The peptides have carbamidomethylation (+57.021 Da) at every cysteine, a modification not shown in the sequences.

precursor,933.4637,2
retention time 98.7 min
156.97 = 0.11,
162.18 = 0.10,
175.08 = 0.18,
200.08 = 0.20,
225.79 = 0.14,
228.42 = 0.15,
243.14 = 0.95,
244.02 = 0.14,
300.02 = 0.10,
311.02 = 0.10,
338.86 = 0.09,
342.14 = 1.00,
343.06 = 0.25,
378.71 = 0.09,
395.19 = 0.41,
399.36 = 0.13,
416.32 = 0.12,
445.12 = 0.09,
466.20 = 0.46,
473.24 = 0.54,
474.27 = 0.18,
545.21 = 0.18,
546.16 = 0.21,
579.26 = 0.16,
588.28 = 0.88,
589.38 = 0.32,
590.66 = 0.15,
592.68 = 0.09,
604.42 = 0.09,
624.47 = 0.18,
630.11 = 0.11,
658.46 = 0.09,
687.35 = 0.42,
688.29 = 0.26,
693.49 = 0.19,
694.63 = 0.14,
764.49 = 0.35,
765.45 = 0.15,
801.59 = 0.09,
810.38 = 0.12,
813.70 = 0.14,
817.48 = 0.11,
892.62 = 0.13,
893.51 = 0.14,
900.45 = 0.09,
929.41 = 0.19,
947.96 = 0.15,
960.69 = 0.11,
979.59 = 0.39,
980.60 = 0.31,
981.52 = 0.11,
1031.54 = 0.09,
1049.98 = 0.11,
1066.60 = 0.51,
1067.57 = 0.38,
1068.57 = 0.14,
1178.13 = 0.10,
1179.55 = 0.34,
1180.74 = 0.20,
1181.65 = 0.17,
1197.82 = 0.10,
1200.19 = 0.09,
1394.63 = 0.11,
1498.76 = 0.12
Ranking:
1) [Carbamyl]-AQVMDVLSSQANLAGYR - 0.90
Modified residues: carbamylation on the N-terminus; Elemental formula: C78H128N24O27S; Precursor error: +1.4 ppm; Matched intensity: 62%; Backbone bonds with an ion: 14 of 16; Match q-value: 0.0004; Stretches of unproven order: A1-Q2, G15-Y16
What each peak is:
| m/z | ion |
|---|---|
| 175.08 | y1 |
| 243.14 | b2 |
| 342.14 | b3 |
| 395.19 | y3 |
| 445.12 | a4 |
| 466.20 | y4 |
| 473.24 | b4 |
| 474.27 | b4 13C |
| 579.26 | y5 |
| 588.28 | b5 |
| 589.38 | b5 13C |
| 590.66 | y11^2+ |
| 687.35 | b6 |
| 693.49 | y6 |
| 764.49 | y7 |
| 765.45 | y7 13C |
| 892.62 | y8 |
| 979.59 | y9 |
| 980.60 | y9 13C |
| 1066.60 | y10 |
| 1067.57 | y10 13C |
| 1179.55 | y11 |
| 1180.74 | y11 13C |

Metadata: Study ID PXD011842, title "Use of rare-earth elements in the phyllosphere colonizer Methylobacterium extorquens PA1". The sample originates from Methylorubrum extorquens PA1. The sample: strain: PA1; material: bacterial cells. The digesting enzyme was trypsin. The measurements used Orbitrap Fusion as the mass spectrometer and HCD for fragmentation. Expect fragment mass errors of up to 0.5 m/z.